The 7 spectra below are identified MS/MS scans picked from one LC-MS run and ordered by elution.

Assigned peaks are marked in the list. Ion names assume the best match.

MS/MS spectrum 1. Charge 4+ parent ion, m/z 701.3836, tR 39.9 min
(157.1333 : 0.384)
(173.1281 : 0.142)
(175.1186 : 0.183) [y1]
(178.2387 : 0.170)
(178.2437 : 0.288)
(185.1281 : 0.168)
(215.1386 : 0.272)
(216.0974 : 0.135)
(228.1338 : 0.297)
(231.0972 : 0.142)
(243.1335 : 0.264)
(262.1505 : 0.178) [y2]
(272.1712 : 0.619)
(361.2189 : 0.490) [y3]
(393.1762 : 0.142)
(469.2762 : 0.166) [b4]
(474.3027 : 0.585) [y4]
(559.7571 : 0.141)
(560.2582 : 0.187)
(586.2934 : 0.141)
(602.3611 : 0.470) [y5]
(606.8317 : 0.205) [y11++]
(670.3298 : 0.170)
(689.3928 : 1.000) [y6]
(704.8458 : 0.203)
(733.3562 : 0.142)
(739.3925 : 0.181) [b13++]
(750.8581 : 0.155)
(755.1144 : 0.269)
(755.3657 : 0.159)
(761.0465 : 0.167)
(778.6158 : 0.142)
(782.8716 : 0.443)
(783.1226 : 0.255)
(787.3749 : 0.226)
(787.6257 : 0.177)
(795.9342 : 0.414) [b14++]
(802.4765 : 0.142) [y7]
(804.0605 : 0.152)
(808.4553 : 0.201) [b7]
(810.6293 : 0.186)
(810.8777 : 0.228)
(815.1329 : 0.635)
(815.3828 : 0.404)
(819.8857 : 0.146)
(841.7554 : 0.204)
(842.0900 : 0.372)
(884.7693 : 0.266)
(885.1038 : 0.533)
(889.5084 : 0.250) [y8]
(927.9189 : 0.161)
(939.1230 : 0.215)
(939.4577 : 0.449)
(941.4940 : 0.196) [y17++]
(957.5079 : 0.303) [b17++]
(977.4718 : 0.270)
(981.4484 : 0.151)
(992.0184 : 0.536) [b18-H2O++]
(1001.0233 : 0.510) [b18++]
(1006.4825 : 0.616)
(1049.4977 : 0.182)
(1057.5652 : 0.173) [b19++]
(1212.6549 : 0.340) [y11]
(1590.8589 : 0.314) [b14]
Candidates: {"KKPDPLEIGYQAHLPPESLSQLVSR": "near certain"}
Modifications: none
Monoisotopic mass: 2801.5076 Da
Mass error: -0.8 ppm
Cleavages seen: 13 of 24
Stretches of unproven order: K1-D4, P5-E7, G9-H13, P15-E17

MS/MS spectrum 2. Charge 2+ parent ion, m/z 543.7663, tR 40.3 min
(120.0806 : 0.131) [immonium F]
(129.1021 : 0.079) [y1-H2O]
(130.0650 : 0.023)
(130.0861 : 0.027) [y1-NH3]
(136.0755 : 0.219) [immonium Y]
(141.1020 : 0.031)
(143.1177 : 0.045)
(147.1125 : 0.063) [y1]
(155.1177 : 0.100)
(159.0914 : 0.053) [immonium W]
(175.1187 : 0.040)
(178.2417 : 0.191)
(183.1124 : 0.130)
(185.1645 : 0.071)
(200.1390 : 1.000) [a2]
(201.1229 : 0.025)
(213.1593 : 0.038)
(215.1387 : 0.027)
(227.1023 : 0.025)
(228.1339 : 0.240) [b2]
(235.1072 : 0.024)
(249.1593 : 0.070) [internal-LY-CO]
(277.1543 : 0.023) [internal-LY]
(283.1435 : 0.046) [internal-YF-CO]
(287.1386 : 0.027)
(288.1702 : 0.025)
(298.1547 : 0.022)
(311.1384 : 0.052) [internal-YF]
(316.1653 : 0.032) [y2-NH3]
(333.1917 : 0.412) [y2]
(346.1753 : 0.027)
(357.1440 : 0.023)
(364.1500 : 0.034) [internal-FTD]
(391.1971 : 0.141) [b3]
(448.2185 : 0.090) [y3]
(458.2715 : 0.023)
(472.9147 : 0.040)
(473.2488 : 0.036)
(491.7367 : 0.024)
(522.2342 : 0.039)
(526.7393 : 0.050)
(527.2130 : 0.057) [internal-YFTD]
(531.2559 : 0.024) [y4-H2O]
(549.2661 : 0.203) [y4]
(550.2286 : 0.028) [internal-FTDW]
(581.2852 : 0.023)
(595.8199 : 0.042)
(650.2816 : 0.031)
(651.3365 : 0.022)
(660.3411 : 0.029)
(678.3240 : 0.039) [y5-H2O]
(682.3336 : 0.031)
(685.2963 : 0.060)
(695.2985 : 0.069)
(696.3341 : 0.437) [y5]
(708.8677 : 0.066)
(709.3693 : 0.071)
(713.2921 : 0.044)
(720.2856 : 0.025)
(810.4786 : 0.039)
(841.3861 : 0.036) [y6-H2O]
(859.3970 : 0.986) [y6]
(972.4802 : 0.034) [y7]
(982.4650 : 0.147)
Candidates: {"NLYFTDWK": "near certain"}
Modifications: none
Monoisotopic mass: 1085.5182 Da
Mass error: -0.1 ppm
Cleavages seen: 7 of 7
Stretches of unproven order: none

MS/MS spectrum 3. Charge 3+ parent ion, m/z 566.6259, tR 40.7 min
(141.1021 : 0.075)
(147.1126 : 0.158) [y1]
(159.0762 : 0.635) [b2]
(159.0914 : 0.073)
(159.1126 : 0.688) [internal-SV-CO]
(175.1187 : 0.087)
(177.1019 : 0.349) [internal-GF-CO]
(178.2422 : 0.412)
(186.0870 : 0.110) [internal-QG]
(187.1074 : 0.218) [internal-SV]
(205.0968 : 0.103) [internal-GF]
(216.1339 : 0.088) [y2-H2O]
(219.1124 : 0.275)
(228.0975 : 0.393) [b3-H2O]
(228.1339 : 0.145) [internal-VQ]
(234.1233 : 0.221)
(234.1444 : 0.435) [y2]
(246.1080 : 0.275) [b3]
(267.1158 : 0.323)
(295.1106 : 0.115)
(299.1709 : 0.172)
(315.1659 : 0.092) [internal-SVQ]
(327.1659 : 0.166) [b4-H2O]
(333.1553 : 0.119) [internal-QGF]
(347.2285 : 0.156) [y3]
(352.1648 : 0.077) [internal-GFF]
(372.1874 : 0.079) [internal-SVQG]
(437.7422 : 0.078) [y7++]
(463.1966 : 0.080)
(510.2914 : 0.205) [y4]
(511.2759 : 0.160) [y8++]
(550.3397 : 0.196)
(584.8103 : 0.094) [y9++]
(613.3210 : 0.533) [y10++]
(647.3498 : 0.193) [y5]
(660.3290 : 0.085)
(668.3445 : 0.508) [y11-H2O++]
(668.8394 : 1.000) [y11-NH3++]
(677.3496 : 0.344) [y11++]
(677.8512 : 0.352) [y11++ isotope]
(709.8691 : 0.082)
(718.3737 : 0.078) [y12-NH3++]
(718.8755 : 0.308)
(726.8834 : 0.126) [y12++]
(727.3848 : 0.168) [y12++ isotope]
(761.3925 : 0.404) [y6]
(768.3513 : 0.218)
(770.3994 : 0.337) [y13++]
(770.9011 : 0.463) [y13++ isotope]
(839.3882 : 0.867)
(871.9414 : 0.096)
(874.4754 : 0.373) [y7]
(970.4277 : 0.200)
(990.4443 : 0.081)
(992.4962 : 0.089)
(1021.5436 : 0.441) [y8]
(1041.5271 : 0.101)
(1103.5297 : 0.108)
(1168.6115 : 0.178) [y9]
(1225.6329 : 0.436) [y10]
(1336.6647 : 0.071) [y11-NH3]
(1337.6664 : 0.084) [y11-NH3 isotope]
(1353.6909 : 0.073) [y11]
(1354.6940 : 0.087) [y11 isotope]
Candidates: {"SASVQGFFLNHYLSK": "near certain"}
Modifications: none
Monoisotopic mass: 1696.8573 Da
Mass error: -0.8 ppm
Cleavages seen: 13 of 14
Stretches of unproven order: S1-A2

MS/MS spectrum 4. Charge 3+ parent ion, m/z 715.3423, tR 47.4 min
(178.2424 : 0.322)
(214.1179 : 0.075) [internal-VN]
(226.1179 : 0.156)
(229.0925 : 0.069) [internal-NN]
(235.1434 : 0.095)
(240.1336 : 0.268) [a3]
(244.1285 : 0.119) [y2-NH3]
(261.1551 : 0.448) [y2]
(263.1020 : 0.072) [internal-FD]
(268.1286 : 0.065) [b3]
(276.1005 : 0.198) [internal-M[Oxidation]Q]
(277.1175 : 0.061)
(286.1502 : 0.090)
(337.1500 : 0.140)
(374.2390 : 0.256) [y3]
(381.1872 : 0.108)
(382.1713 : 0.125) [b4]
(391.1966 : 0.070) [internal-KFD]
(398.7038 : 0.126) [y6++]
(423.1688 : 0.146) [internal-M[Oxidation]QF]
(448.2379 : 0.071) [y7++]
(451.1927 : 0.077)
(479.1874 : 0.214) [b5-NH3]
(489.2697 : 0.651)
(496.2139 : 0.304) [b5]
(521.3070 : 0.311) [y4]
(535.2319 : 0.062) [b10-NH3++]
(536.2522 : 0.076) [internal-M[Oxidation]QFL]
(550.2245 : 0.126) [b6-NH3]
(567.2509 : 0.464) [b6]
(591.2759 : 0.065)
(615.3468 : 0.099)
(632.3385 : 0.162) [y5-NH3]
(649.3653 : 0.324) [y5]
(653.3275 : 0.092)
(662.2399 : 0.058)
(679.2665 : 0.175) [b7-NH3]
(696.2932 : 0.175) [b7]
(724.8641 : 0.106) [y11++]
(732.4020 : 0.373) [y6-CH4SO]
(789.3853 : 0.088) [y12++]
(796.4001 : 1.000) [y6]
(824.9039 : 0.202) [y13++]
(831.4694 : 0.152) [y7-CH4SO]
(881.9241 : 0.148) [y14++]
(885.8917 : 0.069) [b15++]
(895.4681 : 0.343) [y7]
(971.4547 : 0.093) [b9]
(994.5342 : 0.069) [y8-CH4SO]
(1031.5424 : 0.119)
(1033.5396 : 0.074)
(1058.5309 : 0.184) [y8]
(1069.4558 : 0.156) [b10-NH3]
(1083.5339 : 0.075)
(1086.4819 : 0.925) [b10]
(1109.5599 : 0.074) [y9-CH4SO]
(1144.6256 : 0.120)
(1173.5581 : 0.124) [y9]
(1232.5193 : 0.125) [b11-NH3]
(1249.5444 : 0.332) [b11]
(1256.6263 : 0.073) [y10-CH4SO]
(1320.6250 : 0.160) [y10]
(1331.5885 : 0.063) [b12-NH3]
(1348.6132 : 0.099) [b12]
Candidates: {"[Gln->pyro-Glu]-QGVNNAEKFDYVM[Oxidation]QFLNK": "near certain"}
Modifications: cyclisation to pyroglutamate on the N-terminus and oxidation on M13
Monoisotopic mass: 2143.0044 Da
Mass error: +0.3 ppm
Cleavages seen: 14 of 17
Stretches of unproven order: Q1-V3, N17-K18

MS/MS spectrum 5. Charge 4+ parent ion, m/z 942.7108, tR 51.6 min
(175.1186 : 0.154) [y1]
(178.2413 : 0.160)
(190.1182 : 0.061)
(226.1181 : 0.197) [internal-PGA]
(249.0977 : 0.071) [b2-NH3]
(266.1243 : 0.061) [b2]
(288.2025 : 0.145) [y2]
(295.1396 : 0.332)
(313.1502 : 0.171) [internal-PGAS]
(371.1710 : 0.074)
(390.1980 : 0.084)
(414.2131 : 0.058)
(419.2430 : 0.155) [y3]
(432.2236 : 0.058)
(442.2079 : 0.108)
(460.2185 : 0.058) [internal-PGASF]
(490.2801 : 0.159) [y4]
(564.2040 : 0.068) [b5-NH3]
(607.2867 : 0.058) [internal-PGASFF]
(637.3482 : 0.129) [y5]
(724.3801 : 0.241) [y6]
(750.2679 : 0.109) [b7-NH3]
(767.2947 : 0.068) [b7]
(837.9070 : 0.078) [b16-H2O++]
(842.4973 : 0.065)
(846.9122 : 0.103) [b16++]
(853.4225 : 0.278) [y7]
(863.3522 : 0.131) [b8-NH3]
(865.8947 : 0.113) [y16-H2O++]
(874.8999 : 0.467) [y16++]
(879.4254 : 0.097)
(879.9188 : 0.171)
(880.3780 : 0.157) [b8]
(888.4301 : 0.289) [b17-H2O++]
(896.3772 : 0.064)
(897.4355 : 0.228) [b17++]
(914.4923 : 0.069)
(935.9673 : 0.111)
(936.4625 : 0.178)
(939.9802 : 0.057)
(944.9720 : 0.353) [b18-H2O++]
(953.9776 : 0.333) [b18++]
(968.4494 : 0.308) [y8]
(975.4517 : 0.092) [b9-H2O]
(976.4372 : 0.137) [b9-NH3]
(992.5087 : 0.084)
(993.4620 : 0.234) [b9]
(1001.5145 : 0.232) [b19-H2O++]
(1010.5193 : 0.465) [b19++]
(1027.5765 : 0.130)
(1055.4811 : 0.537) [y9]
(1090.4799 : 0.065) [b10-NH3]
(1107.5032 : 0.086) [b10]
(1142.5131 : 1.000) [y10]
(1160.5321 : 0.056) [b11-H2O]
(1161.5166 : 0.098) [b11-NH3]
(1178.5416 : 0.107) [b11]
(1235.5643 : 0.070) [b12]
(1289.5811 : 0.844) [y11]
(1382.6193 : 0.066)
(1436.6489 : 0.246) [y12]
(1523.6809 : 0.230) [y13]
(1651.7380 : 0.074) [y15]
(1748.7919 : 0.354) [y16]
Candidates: {"QHEADADLINAGKETVTILPGASFFSSDESFAMIR": "near certain"}
Modifications: none
Monoisotopic mass: 3766.8149 Da
Mass error: -0.2 ppm
Cleavages seen: 25 of 34
Stretches of unproven order: Q1-H2, E3-D7, K13-V16, G21-A22

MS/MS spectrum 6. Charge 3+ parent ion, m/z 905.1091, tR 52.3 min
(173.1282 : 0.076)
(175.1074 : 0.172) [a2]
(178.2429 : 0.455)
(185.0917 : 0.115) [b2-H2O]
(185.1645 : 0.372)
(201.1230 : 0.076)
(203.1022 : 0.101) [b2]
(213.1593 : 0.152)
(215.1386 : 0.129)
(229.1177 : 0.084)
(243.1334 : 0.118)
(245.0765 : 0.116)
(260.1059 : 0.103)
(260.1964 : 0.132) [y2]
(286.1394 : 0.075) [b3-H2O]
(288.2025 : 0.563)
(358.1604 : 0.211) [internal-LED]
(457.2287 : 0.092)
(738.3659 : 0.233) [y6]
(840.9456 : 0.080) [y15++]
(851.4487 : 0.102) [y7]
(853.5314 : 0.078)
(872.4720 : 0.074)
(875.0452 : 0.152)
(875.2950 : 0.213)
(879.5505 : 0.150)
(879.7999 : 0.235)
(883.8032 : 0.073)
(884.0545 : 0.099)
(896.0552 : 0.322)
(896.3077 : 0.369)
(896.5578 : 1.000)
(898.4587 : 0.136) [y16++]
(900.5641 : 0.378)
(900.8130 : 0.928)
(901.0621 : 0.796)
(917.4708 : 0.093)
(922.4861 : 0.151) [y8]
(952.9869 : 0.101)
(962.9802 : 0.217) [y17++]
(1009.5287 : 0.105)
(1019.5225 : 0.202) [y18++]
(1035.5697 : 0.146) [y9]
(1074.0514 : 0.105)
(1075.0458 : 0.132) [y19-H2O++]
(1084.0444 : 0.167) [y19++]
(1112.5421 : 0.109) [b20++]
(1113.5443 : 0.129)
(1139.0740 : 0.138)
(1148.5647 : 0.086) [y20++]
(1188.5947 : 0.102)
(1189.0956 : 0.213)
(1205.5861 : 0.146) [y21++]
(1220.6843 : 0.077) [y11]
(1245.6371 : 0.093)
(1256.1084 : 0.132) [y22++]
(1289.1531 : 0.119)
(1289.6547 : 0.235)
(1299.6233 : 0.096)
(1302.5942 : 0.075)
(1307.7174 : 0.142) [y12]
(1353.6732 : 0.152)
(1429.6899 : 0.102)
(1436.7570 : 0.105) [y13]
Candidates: {"TTTNEELEDMLESGKLAIFTDDIK": "near certain"}
Modifications: none
Monoisotopic mass: 2712.3052 Da
Mass error: +0.1 ppm
Cleavages seen: 17 of 23
Stretches of unproven order: M10-L11, G14-K15, F19-T20, I23-K24

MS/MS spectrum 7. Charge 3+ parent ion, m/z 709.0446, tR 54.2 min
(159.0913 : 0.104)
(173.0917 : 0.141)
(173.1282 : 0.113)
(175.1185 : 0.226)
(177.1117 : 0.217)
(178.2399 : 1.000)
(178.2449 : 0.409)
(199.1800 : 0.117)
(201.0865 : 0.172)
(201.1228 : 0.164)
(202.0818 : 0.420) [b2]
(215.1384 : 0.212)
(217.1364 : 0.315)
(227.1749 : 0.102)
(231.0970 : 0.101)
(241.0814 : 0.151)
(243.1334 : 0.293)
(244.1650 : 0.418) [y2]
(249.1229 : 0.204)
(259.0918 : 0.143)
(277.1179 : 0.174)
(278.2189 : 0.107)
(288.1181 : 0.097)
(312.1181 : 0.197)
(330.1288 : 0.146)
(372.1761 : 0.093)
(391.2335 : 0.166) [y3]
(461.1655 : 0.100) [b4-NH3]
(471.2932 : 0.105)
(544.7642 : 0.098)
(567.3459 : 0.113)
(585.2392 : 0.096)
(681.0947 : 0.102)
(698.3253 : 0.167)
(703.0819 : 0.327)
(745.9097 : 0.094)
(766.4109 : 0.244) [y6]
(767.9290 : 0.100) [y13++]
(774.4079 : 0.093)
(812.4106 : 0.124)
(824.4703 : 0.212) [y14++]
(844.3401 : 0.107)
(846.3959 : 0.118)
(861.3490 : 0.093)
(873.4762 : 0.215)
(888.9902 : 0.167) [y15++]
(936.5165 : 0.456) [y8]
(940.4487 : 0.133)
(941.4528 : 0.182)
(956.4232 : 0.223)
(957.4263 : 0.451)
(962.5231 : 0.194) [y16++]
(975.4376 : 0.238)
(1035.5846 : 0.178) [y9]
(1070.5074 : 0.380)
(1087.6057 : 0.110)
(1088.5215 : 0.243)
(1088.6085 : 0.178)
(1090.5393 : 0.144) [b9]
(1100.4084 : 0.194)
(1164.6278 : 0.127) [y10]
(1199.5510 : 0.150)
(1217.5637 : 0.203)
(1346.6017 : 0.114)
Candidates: {"SNFELLEKEVGLDLFFPK": "near certain"}
Modifications: none
Monoisotopic mass: 2124.1143 Da
Mass error: -1.1 ppm
Cleavages seen: 10 of 17
Stretches of unproven order: S1-N2, L6-K8, G11-L12, D13-F15, P17-K18

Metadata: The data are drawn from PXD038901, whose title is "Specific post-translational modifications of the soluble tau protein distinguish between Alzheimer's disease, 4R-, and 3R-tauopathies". The analysed material came from Homo sapiens. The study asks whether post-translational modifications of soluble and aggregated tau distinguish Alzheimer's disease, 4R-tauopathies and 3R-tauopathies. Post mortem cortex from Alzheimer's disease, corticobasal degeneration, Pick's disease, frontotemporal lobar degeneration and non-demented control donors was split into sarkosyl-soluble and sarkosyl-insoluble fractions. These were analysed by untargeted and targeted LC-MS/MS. Recorded for this sample: material: post mortem brain cortex. Protease for the digest: trypsin. Tandem mass spectra were obtained on Orbitrap Fusion Lumos by means of HCD fragmentation.